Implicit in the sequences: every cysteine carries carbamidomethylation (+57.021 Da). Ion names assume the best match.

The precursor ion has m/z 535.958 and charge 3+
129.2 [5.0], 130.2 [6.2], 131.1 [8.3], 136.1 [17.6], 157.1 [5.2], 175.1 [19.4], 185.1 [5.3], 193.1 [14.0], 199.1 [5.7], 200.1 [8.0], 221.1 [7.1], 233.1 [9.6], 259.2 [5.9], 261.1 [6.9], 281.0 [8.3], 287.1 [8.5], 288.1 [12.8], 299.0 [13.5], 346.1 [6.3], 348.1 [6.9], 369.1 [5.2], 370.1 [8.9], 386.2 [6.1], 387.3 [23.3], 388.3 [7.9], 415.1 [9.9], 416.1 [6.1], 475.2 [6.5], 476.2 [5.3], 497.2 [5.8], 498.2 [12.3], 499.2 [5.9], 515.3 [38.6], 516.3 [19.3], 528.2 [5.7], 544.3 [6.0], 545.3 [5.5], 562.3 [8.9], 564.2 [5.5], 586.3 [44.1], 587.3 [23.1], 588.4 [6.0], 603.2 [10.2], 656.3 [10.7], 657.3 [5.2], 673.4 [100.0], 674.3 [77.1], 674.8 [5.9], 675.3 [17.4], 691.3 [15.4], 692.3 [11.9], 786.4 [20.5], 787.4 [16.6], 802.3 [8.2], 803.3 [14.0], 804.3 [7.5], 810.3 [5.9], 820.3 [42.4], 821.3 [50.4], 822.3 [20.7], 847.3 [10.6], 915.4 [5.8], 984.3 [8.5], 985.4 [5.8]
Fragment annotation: y1 = 175.1, y2 = 288.1, y3 = 387.3, y4 = 515.3, y5 = 586.3, y6 = 673.4, y7 = 786.4, b2²⁺ = 129.2, b4 = 475.2, b5 = 562.3, b6 = 691.3, b6²⁺ = 346.1, b7 = 820.3, y1-H2O = 157.1, y3-H2O = 369.1, y3-NH3 = 370.1, y4-H2O = 497.2, y4-NH3 = 498.2, y6-NH3 = 656.3, b3-H2O = 386.2, b5-H2O = 544.3, b7-H2O = 802.3, b7-NH3 = 803.3, y3 13C = 388.3, y6-NH3 13C = 657.3, b7-NH3 13C = 804.3
Best candidate: KQFASEEISAQVLR, probability 0.99
PTMs: none
Molecular formula: C70H116N20O23
Calculated monoisotopic mass: 1604.8522 Da
Explained intensity: 49%
Backbone bonds with an ion: 11 of 13
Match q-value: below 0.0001
From protein: Chaperone protein DnaK (dnaK, Q116E2)
Taxon: Trichodesmium erythraeum

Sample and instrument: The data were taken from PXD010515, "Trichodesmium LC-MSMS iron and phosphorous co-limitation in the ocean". Sampled organism(s): Trichodesmium erythraeum IMS101. Sample details: strain: IMS101. Proteins were subjected to digestion with trypsin. The data come from Orbitrap Fusion. Expect fragment mass errors of up to 0.5 m/z.